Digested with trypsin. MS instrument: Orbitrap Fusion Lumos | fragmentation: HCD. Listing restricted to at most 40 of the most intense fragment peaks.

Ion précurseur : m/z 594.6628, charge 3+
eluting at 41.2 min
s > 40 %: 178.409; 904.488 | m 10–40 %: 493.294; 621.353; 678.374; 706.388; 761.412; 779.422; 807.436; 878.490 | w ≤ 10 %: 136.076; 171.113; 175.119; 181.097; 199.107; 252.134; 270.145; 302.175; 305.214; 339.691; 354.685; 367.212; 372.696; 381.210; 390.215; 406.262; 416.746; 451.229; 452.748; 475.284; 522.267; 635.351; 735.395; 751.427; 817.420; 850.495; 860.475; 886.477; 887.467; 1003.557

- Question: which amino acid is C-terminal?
  Residue: arginine (R).

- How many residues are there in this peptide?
  Residues: 14.

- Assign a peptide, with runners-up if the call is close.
  1. (+304.21)-TSQGTVPTALAFER, high, 99%

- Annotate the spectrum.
  y1: 175.119
y3: 451.229
y4: 522.267
y5: 635.351
y6: 706.388
y7: 807.436
y8: 904.488
y8^2: 452.748
y9: 1003.557
b1: 406.262
b2: 493.294
b3: 621.353
b4: 678.374
b5: 779.422
b6: 878.490
y8-H2O: 886.477
y8-NH3: 887.467
b2-H2O: 475.284
b5-H2O: 761.412
b6-H2O: 860.475
a5: 751.427
a6: 850.495
internal PT-CO: 171.113
internal PT-H2O: 181.097
internal PT: 199.107
internal PTA-H2O: 252.134
internal PTA: 270.145
whole tag: 305.214

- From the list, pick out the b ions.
  b1, b2, b3, b4, b5 and b6.

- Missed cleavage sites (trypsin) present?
  No, none.